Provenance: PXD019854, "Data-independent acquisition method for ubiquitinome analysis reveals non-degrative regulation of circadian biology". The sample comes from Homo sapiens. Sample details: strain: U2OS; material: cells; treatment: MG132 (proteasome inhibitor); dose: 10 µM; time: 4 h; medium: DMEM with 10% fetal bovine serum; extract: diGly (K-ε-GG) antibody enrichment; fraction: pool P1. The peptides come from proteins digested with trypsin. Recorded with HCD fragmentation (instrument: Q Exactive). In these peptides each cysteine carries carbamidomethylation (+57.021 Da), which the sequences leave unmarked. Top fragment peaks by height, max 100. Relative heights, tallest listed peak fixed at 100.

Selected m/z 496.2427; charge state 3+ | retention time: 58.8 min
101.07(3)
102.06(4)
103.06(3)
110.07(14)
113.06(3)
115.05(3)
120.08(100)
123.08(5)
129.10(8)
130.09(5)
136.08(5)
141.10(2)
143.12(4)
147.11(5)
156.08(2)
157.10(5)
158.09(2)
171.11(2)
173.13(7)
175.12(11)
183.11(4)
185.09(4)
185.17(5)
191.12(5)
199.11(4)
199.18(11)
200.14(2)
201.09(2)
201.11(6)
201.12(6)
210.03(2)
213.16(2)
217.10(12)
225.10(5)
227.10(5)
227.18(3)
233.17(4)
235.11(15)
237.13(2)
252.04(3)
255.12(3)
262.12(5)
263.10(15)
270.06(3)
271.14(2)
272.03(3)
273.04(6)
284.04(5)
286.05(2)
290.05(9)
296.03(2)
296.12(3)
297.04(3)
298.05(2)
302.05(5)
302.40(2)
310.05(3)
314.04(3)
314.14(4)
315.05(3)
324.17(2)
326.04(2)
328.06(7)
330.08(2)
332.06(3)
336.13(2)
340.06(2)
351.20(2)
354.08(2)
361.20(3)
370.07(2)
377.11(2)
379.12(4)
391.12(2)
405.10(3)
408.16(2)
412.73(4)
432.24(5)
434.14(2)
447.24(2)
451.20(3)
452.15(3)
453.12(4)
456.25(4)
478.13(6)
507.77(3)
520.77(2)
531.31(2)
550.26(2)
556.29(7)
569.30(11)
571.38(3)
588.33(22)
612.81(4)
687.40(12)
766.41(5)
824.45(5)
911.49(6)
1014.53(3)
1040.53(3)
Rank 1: FDSPESHVGVAWR
Confidence: 99%
Modified residues: none
Molecular formula: C67H95N19O20
Error: +4.2 ppm
Share of listed intensity explained: 55%
Bonds covered: 11 of 12
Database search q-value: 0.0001
Precursor neutral mass: 1485.706 Da
Order taken from the database: F1-D2
Fragment ions:
120.08,immonium F
588.33,y5
235.11,a2
263.10,b2
110.07,immonium H
687.40,y6
569.30,y10^2
175.12,y1
129.10,int VG-CO
911.49,y8
225.10,int SH
432.24,y3
227.10,int PE
157.10,int VG
824.45,y7
612.81,y11^2
412.73,y7^2
199.11,int PE-CO
143.12,int VA-CO
102.06,immonium E
456.25,y8^2
314.14,int SPE
185.09,int SP
296.12,int SPE-H2O
1040.53,y9
361.20,y2
451.20,int PESH
171.11,int VA
237.13,int HV
520.77,y9^2
531.31,y4
324.17,int SHV
158.09,y1-NH3
447.24,y8-H2O^2
550.26,int PESHV